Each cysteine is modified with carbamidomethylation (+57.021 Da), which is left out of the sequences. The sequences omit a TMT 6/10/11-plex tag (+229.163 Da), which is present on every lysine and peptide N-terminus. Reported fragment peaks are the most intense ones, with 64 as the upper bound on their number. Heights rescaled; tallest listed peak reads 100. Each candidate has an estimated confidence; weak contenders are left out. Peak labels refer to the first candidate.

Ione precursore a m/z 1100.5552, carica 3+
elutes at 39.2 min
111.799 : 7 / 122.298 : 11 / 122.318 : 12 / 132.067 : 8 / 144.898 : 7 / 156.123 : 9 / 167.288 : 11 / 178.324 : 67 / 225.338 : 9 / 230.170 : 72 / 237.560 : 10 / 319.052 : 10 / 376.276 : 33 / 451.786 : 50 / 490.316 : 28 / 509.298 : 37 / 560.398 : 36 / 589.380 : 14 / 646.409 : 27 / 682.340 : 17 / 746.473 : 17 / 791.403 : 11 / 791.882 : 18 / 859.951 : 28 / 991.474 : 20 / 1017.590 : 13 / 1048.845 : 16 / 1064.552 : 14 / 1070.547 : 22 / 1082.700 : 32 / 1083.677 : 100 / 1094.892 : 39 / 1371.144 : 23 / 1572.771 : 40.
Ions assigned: {"y1": 376.276, "y3": 560.398, "y6++": 451.786, "y7": 1017.590, "y7++": 509.298, "y10++": 682.340, "y13++": 859.951, "p-NH3+++": 1094.892, "cleaved tag": 230.170}
Putative IDs:
* VHKECCHGDLLECADDRADLAK | 90%
Modified residues: only the fixed ones
Molecular formula: C129[13C]12H230N37[15N]3O44S3
Error: -0.8 ppm
Cleavages seen: 6 of 21
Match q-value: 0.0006
Source protein: Albumin (ALB, P02769)
Organism: Bos taurus
Precursor neutral mass: 3298.644 Da
Stretches of unproven order: V1-D9, L10-E12, C13-D15, R17-D19, L20-A21

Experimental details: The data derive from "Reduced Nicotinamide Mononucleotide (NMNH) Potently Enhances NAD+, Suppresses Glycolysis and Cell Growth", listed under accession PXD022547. Sample origin: Homo sapiens. Digested with trypsin. MS instrument: Orbitrap Fusion Lumos | fragmentation: HCD.